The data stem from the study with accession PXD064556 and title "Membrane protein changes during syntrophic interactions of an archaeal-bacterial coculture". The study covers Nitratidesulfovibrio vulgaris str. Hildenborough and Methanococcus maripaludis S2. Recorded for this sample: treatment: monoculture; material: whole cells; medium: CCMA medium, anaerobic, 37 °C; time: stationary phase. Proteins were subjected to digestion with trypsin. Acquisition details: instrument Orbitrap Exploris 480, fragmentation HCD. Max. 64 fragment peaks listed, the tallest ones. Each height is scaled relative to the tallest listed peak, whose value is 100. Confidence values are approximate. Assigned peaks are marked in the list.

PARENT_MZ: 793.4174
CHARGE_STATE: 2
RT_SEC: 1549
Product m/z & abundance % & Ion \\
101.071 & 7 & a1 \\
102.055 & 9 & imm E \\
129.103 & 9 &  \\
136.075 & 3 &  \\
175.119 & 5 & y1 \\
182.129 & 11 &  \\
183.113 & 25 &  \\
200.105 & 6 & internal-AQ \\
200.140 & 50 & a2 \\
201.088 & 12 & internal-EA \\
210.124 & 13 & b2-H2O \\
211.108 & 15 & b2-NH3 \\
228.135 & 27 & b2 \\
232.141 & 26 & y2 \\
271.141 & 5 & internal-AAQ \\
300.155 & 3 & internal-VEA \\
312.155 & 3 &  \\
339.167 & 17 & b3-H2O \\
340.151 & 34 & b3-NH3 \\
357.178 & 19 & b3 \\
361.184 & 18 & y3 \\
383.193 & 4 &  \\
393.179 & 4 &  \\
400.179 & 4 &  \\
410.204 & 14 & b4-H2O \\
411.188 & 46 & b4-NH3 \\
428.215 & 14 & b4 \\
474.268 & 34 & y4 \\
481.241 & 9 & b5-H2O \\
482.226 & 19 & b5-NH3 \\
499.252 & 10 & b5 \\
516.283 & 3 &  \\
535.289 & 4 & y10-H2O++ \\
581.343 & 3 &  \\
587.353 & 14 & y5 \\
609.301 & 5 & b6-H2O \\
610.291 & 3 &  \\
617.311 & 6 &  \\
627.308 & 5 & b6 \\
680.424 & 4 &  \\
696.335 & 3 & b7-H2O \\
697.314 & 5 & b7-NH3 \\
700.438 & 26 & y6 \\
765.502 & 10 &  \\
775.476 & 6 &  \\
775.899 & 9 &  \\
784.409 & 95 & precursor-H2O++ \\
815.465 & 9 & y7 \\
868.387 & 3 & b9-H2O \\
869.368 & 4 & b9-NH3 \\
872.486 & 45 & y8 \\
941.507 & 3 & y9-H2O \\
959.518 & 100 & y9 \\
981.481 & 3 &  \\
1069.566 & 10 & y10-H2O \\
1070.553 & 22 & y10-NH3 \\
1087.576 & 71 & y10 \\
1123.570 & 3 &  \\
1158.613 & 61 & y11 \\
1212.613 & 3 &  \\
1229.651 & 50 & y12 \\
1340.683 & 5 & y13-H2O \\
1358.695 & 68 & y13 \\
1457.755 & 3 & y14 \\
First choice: QVEAAQSGDLILEGR
Probability: 99%
Modifications: none
Formula: C66H112N20O25
Calculated mass: 1584.8107 Da
Precursor mass error: +6.0 ppm
Bond coverage: 14 of 14
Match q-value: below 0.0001